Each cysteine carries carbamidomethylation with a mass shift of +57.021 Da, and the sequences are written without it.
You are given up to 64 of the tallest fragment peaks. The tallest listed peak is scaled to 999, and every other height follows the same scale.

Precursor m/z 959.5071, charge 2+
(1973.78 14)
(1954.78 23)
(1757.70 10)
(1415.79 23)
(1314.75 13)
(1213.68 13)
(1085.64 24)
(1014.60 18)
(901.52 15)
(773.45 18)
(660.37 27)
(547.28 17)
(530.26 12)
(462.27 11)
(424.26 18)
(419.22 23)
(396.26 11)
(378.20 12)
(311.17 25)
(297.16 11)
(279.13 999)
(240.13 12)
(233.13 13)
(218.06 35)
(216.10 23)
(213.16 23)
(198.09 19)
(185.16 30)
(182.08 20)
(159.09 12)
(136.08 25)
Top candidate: GCITATTQALQILQNTGK
Assignment confidence: firm
Formula: C80H140N24O28S | Monoisotopic mass: 1916.9990 Da | Share of listed intensity explained: 15% | Precursor neutral mass: 1917.000 Da | Order not shown by the fragments: G1-C2, I3-A5, N15-K18
Peaks accounted for:
  218.06 b2
  660.37 y6
  1085.64 y10
  419.22 y4
  1415.79 y13
  1014.60 y9
  773.45 y7
  547.28 y5
  901.52 y8
  1213.68 y11
  1314.75 y12
  530.26 y5-NH3

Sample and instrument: The digesting enzyme was trypsin. These are deconvoluted peaks, so an ion of higher charge, the precursor included, can appear at its 1+ m/z.